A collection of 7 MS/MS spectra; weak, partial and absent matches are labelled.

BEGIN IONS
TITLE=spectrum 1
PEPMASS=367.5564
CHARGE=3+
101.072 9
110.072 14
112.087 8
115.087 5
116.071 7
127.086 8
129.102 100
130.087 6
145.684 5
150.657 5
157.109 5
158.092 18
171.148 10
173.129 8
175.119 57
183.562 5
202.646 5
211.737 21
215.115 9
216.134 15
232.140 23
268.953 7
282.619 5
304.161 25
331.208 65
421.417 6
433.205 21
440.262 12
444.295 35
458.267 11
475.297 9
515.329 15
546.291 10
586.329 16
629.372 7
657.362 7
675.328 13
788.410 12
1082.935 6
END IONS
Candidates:
#1 RITSQAIVGR, probability 99%
Elemental formula: C46H85N17O14; Intensity explained: 49%; Backbone bonds with an ion: 6 of 9; Residues whose order the peaks leave open: R1-S4
Annotated peaks: immonium Q 101.072 | immonium R-NH3 112.087 | b2-NH3++ 127.086 | y1-H2O+ 157.109 | y1-NH3+ 158.092 | y1+ 175.119 | y2-NH3+ 215.115 | y2+ 232.140 | y3+ 331.208 | b4-H2O+ 440.262 | y4+ 444.295 | b4+ 458.267 | y5+ 515.329 | b5+ 586.329 | a6+ 629.372 | b6+ 657.362

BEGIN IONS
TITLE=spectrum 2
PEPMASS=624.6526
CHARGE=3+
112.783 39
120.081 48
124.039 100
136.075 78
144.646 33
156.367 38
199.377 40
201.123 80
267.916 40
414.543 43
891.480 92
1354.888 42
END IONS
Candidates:
#1 VTSYATNLMSSLQESLK, probability 60%
#2 other, probability 40%
Annotated peaks: immonium Y 136.075 | b2+ 201.123 | y8+ 891.480

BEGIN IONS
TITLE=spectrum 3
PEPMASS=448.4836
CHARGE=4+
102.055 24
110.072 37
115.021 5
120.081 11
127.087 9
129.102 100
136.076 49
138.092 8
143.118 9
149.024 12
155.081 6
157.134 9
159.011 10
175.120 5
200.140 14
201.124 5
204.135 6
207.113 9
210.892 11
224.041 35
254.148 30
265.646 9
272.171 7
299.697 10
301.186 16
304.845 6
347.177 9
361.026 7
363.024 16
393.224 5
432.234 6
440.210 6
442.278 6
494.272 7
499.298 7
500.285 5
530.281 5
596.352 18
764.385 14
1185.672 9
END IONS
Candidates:
#1 HGVVHYAVANM[Oxidation]PGAVPR, probability 99%
Elemental formula: C79H123N25O21S; Intensity explained: 31%; Backbone bonds with an ion: 10 of 16; Residues whose order the peaks leave open: H1-V4, A9-M11, A14-V15
Annotated peaks: immonium H 110.072 | immonium Y 136.076 | y1+ 175.120 | b5++ 265.646 | y2+ 272.171 | b6++ 347.177 | b4+ 393.224 | b8++ 432.234 | y4+ 442.278 | y5+ 499.298 | b5+ 530.281 | y6+ 596.352 | b7+ 764.385

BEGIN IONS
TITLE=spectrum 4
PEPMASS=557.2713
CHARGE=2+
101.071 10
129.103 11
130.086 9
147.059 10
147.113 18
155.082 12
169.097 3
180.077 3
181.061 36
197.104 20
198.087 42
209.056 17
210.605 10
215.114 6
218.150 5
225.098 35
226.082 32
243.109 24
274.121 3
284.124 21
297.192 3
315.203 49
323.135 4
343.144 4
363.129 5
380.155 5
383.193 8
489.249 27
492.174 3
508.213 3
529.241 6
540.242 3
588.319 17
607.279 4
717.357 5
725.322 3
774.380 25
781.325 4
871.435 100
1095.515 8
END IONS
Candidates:
#1 QNPGEVC[+71.0371]PAK, probability 90%
Annotated peaks: a1+ 101.071 | y1-H2O+ 129.103 | y1-NH3+ 130.086 | y1+ 147.113 | int(PG) 155.082 | int(PA) 169.097 | a2+ 215.114 | y2+ 218.150 | b2-H2O+ 225.098 | b2-NH3+ 226.082 | b2+ 243.109 | int(VC[+71.0371]) 274.121 | int(PGE) 284.124 | y3-H2O+ 297.192 | y3+ 315.203 | b3-NH3+ 323.135 | int(C[+71.0371]PA) 343.144 | b4-NH3+ 380.155 | int(PGEV) 383.193 | y4+ 489.249 | b5-H2O+ 508.213 | y5+ 588.319 | b6-H2O+ 607.279 | y6+ 717.357 | y7+ 774.380 | b7-H2O+ 781.325 | y8+ 871.435

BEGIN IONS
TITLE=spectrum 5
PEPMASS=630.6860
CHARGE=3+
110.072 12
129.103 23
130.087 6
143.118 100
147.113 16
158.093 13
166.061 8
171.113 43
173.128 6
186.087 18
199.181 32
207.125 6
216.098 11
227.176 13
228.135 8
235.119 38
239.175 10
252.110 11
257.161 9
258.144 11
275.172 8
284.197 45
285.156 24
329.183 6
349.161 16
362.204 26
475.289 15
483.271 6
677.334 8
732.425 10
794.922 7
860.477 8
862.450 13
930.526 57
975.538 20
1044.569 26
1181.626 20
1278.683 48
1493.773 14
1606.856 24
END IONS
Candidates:
#1 GLILNTPHNPTGTVLSQK, probability 99%
Elemental formula: C83H140N24O26; Intensity explained: 84%; Backbone bonds with an ion: 12 of 17; Residues whose order the peaks leave open: G1-L2, N5-T6, P10-T11, G12-V14
Annotated peaks: immonium H 110.072 | y1-H2O+ 129.103 | y1-NH3+ 130.087 | a2+ 143.118 | y1+ 147.113 | b2+ 171.113 | int(LI-CO) 199.181 | int(PH-CO) 207.125 | int(NT) 216.098 | int(LI) 227.176 | int(LN) 228.135 | int(PH) 235.119 | int(HN) 252.110 | y2-H2O+ 257.161 | y2-NH3+ 258.144 | y2+ 275.172 | b3+ 284.197 | int(LNT) 329.183 | int(PHN) 349.161 | y3+ 362.204 | y4+ 475.289 | y7+ 732.425 | y15-H2O++ 794.922 | y16++ 860.477 | y9+ 930.526 | y10+ 1044.569 | y11+ 1181.626 | y12+ 1278.683 | y14+ 1493.773 | y15+ 1606.856

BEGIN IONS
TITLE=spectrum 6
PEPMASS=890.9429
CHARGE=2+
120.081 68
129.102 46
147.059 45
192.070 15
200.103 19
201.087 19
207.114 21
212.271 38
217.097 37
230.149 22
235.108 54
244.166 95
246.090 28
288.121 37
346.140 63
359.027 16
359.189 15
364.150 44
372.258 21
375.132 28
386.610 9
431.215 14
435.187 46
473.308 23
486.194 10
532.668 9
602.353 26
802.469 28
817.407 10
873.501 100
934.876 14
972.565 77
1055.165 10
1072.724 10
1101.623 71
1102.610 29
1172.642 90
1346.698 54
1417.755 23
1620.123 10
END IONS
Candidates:
#1 FSEAC[+71.0371]AEVATVETKPK, probability 90%
Annotated peaks: immonium F 120.081 | y1-H2O+ 129.102 | int(EA) 201.087 | a2+ 207.114 | b2-H2O+ 217.097 | int(TK) 230.149 | b2+ 235.108 | y2+ 244.166 | int(AC[+71.0371]) 246.090 | int(SEA) 288.121 | b3-H2O+ 346.140 | int(ETK) 359.189 | b3+ 364.150 | y3+ 372.258 | int(EAC[+71.0371]) 375.132 | int(TVET) 431.215 | b4+ 435.187 | y4+ 473.308 | y5+ 602.353 | y7+ 802.469 | y15++ 817.407 | y8+ 873.501 | y9+ 972.565 | y10+ 1101.623 | y11+ 1172.642 | y12+ 1346.698 | y13+ 1417.755

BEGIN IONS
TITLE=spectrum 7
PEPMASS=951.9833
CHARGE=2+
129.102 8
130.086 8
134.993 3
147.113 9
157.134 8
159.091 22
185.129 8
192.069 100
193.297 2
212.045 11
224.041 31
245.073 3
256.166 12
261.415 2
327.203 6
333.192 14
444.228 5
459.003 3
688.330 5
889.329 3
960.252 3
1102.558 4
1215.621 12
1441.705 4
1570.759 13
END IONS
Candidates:
#1 AIAAYTPREELPEEWK, probability 98%
Elemental formula: C87H131N21O27; Intensity explained: 45%; Backbone bonds with an ion: 7 of 15; Residues whose order the peaks leave open: A1-I2, Y5-E10, P12-E14
Annotated peaks: y1-H2O+ 129.102 | y1-NH3+ 130.086 | y1+ 147.113 | a2+ 157.134 | immonium W 159.091 | b2+ 185.129 | b3+ 256.166 | b4+ 327.203 | y2+ 333.192 | y3-H2O+ 444.228 | y5+ 688.330 | b10+ 1102.558 | b11+ 1215.621 | b14+ 1570.759

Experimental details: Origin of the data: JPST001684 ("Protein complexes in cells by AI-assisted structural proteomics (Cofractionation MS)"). Origin (species): Bacillus subtilis subsp. subtilis str. 168. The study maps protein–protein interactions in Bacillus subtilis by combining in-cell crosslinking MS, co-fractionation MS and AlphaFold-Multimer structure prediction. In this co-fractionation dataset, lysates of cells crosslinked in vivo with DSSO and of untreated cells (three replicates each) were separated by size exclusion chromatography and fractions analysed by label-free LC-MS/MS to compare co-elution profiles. Proteins were cut into peptides with trypsin. Note that the instrument was Q Exactive.